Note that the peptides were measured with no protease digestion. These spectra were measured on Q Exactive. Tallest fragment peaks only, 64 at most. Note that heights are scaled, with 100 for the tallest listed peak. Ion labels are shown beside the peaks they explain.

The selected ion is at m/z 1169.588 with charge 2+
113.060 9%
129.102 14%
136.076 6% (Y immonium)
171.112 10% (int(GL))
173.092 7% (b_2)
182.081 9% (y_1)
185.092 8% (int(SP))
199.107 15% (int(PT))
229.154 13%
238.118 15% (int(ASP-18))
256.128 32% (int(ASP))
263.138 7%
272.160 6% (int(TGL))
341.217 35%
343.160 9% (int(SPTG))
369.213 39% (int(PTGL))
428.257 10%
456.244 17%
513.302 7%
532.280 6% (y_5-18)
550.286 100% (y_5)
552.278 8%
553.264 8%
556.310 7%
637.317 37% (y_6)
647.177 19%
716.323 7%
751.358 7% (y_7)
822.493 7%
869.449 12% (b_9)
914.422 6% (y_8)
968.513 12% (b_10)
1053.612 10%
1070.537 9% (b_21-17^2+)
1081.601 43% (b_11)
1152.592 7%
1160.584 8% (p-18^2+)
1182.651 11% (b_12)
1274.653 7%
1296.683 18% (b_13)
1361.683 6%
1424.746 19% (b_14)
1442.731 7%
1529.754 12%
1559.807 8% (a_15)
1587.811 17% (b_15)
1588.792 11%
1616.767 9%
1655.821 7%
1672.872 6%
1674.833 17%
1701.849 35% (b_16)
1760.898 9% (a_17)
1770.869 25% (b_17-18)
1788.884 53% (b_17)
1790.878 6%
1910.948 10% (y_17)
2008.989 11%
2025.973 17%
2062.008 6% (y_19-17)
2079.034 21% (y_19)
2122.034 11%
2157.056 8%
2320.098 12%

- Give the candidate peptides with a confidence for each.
  TASPAPSTRVITNQYNSPTGLY [very high]

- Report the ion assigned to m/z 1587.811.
  It is b_15 at m/z 1587.811: the first 15 residues (TASPAPSTRVITNQY), charge 1+.

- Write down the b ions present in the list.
  b2, b9, b10, b11, b12, b13, b14, b15, b16 and b17.

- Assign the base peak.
  m/z 550.286 is y_5: the last 5 residues (PTGLY), charge 1+.

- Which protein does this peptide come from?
  PDZ and LIM domain protein 1 (Pdlim1, O70400), residues 128 to 149.